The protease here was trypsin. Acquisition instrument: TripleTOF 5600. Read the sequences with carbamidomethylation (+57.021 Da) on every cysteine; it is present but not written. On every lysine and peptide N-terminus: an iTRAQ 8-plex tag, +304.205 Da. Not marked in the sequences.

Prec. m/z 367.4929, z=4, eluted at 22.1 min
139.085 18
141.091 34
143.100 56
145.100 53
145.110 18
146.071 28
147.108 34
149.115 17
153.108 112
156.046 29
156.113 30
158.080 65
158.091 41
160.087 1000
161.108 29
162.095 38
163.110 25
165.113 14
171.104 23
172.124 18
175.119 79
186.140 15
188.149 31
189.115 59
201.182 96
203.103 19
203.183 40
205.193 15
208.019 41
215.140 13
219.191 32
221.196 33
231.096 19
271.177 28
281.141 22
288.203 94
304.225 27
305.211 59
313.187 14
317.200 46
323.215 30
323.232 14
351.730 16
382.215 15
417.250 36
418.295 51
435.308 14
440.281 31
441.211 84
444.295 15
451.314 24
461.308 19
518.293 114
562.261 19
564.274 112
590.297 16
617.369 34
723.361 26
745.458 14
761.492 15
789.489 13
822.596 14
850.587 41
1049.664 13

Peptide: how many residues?
Peptide length = 7 residues.

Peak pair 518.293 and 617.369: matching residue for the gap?
Here the gap is 99.076, a match for valine (V) with its residue mass of 99.068.

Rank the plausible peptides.
LKVTELR
Chance of being right: 0.95
Alternative assignments: none

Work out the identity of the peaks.
y1-NH3	158.091
y1	175.119
y2-NH3	271.177
y2	288.203
intact tag	305.211
y3	417.250
b1	418.295
y4	518.293
y5	617.369
a2	822.596
b2	850.587
y6	1049.664

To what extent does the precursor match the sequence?
The theoretical value, m/z 367.4933, yields a relative error of -1.1 ppm.

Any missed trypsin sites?
1, located after K2.